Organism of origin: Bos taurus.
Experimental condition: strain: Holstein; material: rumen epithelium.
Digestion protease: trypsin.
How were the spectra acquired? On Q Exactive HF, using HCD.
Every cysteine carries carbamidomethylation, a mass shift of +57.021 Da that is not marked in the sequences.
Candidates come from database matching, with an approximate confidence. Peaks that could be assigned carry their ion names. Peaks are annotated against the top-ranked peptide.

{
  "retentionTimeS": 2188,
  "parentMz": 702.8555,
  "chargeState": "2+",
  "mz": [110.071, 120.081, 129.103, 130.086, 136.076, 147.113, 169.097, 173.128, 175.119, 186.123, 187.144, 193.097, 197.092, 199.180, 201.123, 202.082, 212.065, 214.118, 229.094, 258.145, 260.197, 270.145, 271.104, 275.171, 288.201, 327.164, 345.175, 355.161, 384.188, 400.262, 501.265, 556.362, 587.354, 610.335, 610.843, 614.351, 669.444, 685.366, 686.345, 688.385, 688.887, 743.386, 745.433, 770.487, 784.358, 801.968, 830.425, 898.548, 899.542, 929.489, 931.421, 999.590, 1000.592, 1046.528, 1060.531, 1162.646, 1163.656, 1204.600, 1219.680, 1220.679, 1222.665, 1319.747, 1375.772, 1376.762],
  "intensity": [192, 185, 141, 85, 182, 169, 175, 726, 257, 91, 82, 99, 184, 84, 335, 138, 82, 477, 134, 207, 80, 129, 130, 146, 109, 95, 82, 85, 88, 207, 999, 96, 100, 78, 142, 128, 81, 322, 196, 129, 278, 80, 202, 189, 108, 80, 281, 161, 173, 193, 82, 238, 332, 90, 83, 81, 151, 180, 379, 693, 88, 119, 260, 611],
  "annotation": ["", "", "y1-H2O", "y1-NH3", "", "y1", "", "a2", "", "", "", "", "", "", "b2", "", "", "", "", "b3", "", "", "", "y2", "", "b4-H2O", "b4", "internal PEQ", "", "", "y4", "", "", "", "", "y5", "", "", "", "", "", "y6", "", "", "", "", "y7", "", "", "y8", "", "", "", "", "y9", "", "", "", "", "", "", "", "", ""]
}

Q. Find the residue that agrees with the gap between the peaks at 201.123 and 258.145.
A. A residue mass of 57.021, that of glycine (G), matches the observed gap of 57.022.

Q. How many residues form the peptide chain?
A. 13 amino acid residues.

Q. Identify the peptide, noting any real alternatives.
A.
- SLGSMVSEIPEQK (99%)

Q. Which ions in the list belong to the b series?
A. b2, b3 and b4.

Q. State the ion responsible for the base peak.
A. m/z 501.265 is identified as y4, representing the last 4 residues (PEQK), charge 1+.